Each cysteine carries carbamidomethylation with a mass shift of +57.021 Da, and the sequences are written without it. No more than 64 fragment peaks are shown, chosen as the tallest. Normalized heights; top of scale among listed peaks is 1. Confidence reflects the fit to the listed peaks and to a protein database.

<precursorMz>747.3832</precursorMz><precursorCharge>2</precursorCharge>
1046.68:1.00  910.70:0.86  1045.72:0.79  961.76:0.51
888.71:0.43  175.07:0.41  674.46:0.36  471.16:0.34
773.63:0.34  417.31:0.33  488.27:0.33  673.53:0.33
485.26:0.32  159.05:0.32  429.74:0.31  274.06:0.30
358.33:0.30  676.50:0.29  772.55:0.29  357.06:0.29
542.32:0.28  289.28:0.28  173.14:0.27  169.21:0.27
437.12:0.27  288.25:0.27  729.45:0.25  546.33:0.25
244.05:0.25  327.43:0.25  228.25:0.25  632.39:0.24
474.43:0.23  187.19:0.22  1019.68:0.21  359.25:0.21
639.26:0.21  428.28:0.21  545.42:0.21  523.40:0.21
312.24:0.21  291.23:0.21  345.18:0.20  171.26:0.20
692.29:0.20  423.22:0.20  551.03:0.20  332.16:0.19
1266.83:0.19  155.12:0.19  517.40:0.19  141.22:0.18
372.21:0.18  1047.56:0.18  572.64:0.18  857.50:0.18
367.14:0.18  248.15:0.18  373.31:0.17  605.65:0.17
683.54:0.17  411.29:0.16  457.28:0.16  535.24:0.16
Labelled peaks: y1 (175.07) | b2 (228.25) | b3 (357.06) | y3 (417.31) | b4 (471.16) | y4 (488.27) | y6 (676.50) | b6-H2O or y7-H2O (729.45) | y8 (910.70) | y11 (1266.83)
Putative IDs: {"INENLYASTALER": 0.99}
Calculated monoisotopic mass: 1492.7522 Da
Error: -0.2 ppm
Matched intensity: 20%
Bond coverage: 8 of 12
Observed mass: 1492.752 Da

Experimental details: Digestion: trypsin. Spectra were acquired by HCD fragmentation. Fragments were measured at unit resolution, so match them within 0.5 m/z.